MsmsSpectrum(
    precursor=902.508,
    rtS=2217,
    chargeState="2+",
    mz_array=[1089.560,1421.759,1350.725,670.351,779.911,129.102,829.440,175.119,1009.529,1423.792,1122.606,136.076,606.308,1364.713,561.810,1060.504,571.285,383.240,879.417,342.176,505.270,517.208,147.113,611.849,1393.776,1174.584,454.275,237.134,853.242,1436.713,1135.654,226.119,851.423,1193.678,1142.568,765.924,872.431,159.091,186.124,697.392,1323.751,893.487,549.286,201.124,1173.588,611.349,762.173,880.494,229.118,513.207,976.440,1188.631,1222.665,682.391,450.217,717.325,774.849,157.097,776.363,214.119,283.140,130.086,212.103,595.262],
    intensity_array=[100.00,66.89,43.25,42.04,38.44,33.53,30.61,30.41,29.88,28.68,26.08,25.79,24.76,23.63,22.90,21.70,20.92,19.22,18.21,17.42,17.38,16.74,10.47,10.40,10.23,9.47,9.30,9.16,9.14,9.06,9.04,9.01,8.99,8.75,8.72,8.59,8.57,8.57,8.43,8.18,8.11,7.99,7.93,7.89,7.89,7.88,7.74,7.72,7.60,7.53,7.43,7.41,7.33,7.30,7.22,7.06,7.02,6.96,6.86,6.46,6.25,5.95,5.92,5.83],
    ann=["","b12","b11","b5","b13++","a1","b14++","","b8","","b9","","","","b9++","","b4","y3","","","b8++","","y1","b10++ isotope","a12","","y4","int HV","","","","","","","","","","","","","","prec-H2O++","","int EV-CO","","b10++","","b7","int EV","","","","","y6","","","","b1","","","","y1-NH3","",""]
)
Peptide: [Carbamidomethyl]-VREEVPLELVEAHVK (prob. 0.40); else VREE[Carbamidomethyl]VPLELVEAHVK (prob. 0.20); else VRE[Carbamidomethyl]EVPLELVEAHVK (prob. 0.20)
These differ only in where the modification sits.

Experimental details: This sample is of Homo sapiens origin. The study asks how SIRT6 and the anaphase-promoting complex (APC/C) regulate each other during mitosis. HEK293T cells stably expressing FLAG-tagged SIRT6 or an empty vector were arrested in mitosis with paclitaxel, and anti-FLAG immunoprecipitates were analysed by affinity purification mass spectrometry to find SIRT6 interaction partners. Experimental condition: strain: HEK293T; material: cells; treatment: paclitaxel (mitotic arrest); time: mitosis; medium: DMEM with 10% fetal bovine serum; extract: anti-FLAG immunoprecipitation, in-gel digest. The protease used was trypsin. Instrument and fragmentation method: Q Exactive HF, HCD.